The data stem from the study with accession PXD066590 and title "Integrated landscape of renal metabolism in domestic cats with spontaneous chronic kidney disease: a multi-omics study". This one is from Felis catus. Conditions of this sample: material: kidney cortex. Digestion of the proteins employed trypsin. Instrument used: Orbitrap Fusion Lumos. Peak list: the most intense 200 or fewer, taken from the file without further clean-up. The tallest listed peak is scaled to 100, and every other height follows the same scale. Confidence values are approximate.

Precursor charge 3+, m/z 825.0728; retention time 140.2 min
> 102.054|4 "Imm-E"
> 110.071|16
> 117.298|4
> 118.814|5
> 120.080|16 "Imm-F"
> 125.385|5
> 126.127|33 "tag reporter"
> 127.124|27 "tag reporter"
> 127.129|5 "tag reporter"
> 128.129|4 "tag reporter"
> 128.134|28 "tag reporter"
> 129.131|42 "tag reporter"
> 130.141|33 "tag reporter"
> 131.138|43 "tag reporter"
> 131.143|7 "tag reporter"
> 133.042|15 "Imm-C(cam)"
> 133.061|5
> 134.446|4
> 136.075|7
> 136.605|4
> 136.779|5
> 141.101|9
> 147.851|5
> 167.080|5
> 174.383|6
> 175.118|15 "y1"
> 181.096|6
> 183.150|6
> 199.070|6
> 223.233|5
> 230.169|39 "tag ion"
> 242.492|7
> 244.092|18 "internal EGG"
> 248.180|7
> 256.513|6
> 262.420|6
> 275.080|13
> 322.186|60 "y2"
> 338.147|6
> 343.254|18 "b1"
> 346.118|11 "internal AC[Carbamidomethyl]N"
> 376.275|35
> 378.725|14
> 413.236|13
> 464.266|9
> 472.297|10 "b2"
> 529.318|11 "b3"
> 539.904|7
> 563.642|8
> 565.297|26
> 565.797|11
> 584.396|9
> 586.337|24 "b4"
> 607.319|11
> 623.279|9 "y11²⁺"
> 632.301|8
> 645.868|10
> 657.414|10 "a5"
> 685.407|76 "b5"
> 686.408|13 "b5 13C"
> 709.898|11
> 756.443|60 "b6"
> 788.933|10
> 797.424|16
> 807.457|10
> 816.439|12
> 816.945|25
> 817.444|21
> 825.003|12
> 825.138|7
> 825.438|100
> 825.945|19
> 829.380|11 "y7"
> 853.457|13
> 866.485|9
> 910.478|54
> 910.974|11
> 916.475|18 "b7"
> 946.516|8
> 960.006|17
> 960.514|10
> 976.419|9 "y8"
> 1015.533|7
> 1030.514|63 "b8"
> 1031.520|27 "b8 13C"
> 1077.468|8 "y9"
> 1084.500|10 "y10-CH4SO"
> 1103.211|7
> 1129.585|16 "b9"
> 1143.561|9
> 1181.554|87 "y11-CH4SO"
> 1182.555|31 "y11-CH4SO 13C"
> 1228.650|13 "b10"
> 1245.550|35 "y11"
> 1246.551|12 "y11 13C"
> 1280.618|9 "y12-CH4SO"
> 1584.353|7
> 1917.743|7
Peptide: [TMT6plex]-LEGGVAC[Carbamidomethyl]NVVPATM[Oxidation]SASFDFR [99%]
Formula: C104[13C]4H170N27[15N]O34S2 | Precursor mass error: -0.6 ppm | Share of listed intensity explained: 58% | Backbone bonds with an ion: 15 of 20 | Source protein: N-acyl-aliphatic-L-amino acid amidohydrolase (GFUS, A0ABI8A0W7) | Taxon: Felis catus | Order not shown by the fragments: P11-A12, S15-D19